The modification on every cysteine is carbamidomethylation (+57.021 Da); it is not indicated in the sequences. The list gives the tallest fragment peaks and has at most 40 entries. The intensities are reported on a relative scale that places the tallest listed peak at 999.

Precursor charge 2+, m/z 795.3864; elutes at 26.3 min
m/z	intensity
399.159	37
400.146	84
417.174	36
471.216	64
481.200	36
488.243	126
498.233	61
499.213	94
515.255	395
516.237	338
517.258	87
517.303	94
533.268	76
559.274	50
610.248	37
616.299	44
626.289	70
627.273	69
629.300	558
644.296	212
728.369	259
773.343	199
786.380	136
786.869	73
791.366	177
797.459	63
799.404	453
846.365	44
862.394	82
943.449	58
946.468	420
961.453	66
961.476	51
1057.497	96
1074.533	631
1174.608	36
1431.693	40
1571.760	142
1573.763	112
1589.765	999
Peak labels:
1589.765,p
1074.533,y10
629.300,y6
799.404,y8
946.468,y9
515.255,y5
516.237,b6
728.369,y7
644.296,b7
773.343,b8-H2O
791.366,b8
786.380,p-H2O++
488.243,a6
1057.497,b11-H2O
499.213,b6-NH3
400.146,b5-NH3
862.394,b9
786.869,p-NH3++
626.289,b7-H2O
627.273,b7-NH3
498.233,b6-H2O
943.449,b10-H2O
961.476,b10
616.299,a7
1431.693,y14
399.159,b5-H2O
417.174,b5
Putative peptide: TGGSNVQFAVNPADGR
How sure: 0.99
Mods: none; Error: -0.7 ppm; Bond coverage: 8 of 15; Source protein: Carbamoyl phosphate synthase large chain (carB, Q9A4D6); Residues: 279-294; Measured neutral mass: 1588.758 Da; Residues the ladder does not order: T1-G2, G3-N5, P12-R16

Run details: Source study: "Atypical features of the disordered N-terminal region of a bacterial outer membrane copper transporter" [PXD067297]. The sample under study is from Caulobacter vibrioides NA1000. Conditions of this sample: strain: NA1000; medium: PYE. The digest was prepared with trypsin. Measured on timsTOF Pro.